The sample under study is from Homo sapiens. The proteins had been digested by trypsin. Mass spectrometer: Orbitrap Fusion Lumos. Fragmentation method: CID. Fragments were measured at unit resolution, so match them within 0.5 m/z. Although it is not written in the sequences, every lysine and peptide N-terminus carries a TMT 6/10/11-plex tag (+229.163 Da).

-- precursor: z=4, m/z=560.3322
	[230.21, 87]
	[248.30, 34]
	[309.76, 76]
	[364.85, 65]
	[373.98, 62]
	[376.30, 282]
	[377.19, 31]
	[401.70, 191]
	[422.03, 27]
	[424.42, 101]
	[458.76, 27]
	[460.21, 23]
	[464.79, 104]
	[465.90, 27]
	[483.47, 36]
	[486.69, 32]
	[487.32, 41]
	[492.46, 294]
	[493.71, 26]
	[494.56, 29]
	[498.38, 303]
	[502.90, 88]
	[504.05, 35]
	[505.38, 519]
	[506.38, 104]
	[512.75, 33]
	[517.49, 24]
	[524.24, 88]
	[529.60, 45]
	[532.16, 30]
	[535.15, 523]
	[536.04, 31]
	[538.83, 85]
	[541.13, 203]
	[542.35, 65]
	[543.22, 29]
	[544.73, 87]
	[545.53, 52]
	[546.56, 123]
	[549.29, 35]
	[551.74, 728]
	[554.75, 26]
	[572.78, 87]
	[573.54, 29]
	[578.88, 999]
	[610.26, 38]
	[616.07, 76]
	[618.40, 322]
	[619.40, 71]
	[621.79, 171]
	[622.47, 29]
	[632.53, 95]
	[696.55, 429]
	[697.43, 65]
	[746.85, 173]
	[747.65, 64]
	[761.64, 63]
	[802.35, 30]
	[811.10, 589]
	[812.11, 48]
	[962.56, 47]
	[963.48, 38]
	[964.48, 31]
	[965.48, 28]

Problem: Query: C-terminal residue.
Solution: Lysine, i.e. K.

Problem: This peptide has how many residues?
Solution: Peptide length = 13 residues.

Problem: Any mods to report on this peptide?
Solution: No reportable modification.

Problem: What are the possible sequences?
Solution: LKESAEFQTQLEK - very high

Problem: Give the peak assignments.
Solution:
| m/z | ion |
|---|---|
| 376.30 | y1 |
| 377.19 | y1+i |
| 424.42 | y5^2 |
| 487.32 | y2-18 |
| 505.38 | y2 |
| 506.38 | y2+i |
| 618.40 | y3 |
| 619.40 | y3+i |
| 632.53 | b7^2 |
| 696.55 | b8^2 |
| 746.85 | b9^2 |
| 811.10 | b10^2 |